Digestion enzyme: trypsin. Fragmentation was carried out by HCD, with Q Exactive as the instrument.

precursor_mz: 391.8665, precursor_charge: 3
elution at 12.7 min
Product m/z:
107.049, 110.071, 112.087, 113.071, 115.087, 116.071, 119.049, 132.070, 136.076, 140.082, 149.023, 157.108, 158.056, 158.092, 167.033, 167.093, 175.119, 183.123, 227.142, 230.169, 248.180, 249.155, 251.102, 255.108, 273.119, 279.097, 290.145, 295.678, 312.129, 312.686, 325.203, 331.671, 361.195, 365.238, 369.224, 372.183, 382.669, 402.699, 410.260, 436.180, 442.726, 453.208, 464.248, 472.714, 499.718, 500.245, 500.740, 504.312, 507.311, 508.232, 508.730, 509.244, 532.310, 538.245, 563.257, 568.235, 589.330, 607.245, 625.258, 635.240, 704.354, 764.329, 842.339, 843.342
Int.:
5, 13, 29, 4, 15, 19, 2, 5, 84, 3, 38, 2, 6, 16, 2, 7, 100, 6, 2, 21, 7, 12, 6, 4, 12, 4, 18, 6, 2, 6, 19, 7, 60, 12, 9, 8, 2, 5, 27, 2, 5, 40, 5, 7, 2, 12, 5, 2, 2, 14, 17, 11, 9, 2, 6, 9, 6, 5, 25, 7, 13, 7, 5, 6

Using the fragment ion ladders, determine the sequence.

The precursor appears at m/z 391.8665 with charge 3+; its neutral mass is 1172.578 Da.

For the y series, read from the C-terminus and start from water plus a proton (19.018):
y1 175.119: +156.101 = R
y2 290.145: +115.026 = D
y3 453.208: +163.063 = Y
y4 568.235: +115.027 = D
y5 625.258: +57.023 = G
Gap between the last y ion and the whole peptide (MH+): 548.33 = a gap that fits R + Y, after taking off the terminal +229.16 (order open)

Partial sequence: {548.33}GDYDR.

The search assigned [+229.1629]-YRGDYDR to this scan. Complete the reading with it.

548.33 Da is [+229.1629]-YR, whose residues add up to 548.327.
The whole peptide comes to 1172.578 Da, against 1172.578 measured.

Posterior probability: 99%
Marked peaks: 175.119 -> y1, 136.076 -> imm(Y), 361.195 -> b4^2+, 453.208 -> y3, 112.087 -> imm(R-NH3), 625.258 -> y5, 230.169 -> cleaved tag, 290.145 -> y2, 158.092 -> y1-NH3, 704.354 -> b4-NH3, 365.238 -> a1, 273.119 -> y2-NH3, 500.245 -> b6^2+, 568.235 -> y4, 532.310 -> b2-NH3, 764.329 -> y6-NH3, 251.102 -> internal DY-CO, 589.330 -> b3-NH3, 607.245 -> y5-H2O, 442.726 -> b5^2+, 279.097 -> internal DY, 382.669 -> y6-NH3^2+, 157.108 -> y1-H2O, 436.180 -> y3-NH3